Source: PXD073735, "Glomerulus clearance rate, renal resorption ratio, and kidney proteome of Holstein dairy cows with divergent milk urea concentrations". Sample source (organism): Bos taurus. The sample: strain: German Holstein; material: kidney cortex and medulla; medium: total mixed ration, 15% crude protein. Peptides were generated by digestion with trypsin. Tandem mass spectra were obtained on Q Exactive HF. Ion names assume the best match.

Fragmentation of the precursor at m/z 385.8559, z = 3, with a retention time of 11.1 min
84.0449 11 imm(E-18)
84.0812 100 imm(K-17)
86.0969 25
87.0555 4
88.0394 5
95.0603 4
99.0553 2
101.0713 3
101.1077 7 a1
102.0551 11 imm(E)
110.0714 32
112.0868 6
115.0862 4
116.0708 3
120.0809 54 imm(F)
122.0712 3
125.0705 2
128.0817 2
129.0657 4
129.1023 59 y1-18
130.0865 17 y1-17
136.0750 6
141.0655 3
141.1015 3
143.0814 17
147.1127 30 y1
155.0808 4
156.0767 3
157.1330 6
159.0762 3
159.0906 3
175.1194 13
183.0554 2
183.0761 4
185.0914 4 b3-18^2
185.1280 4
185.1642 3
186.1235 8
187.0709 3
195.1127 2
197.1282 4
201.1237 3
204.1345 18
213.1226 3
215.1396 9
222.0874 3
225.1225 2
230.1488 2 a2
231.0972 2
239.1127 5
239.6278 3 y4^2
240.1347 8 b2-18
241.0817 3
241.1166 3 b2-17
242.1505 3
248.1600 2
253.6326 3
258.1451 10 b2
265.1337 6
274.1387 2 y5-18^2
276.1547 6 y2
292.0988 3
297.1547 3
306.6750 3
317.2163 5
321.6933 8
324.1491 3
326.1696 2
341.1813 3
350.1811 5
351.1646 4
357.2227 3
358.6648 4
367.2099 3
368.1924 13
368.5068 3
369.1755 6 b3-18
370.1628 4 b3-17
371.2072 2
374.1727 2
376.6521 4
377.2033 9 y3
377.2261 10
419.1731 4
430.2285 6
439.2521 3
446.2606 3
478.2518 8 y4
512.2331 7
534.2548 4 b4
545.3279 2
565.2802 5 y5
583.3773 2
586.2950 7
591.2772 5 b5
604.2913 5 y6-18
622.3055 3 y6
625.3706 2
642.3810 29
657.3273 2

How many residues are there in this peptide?
A total of 10 residues.

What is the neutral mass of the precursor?
The expression (m/z − 1.00728) × 3 evaluates to 1154.546 Da.

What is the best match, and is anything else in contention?
KEEFGSTTEK
Reliability: 99%
Other candidates: nothing close
Likely interfering peptide: KPVELGK [z=2] - y2 204.1345, y3 317.2163, y4 446.2606, y5 545.3279, y6 642.3810